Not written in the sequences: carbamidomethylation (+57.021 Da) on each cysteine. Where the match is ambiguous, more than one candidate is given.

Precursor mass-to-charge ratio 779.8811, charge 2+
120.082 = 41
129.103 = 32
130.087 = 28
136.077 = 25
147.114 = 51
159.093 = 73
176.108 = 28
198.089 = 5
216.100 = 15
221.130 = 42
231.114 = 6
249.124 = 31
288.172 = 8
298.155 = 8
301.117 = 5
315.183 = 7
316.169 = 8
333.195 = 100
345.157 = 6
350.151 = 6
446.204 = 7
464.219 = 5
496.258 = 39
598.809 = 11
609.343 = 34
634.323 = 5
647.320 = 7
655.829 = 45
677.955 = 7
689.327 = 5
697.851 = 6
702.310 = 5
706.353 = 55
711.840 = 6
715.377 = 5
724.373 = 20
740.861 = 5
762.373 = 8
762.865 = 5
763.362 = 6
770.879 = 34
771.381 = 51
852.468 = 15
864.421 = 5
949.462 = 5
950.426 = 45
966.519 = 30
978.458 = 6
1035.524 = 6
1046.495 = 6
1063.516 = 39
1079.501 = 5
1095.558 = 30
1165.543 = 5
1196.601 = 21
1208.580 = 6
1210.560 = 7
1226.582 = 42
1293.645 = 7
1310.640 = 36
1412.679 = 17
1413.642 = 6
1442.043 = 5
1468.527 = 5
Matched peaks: y(2) 333.195 | W immonium 159.093 | y(11)²⁺ 706.353 | y(1) 147.114 | parent-NH3²⁺ 771.381 | y(10)²⁺ 655.829 | b(8) 950.426 | a(2) 221.130 | b(10) 1226.582 | F immonium 120.082 | y(3) 496.258 | b(9) 1063.516 | y(10) 1310.640 | y(4) 609.343 | parent-H2O²⁺ 770.879 | y(1)-H2O 129.103 | b(2) 249.124 | y(8) 1095.558 | y(7) 966.519 | y(1)-NH3 130.087 | Y immonium 136.077 | y(9) 1196.601 | y(5) 724.373 | int(TN) 216.100 | y(6) 852.468 | y(9)²⁺ 598.809 | y(2)-NH3 316.169 | b(4)-H2O 446.204 | y(2)-H2O 315.183 | y(10)-NH3²⁺ 647.320 | b(2)-H2O 231.114 | int(YW) 350.151 | b(10)-H2O 1208.580 | b(3)-H2O 345.157 | b(9)-NH3 1046.495 | a(9) 1035.524 | b(4) 464.219 | int(TN-H2O) 198.089
Best match: FTNTENKDIYWK [99%]
Chemical formula: C72H103N17O22
Calculated monoisotopic mass: 1557.7464 Da
Error: +0.8 ppm
Protein: Calcium uptake protein 2, mitochondrial (MICU2, Q8IYU8)
Taxon: Homo sapiens
Observed mass: 1557.748 Da
Order not shown by the fragments: none

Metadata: organism=Homo sapiens. Fragmentation was carried out by HCD.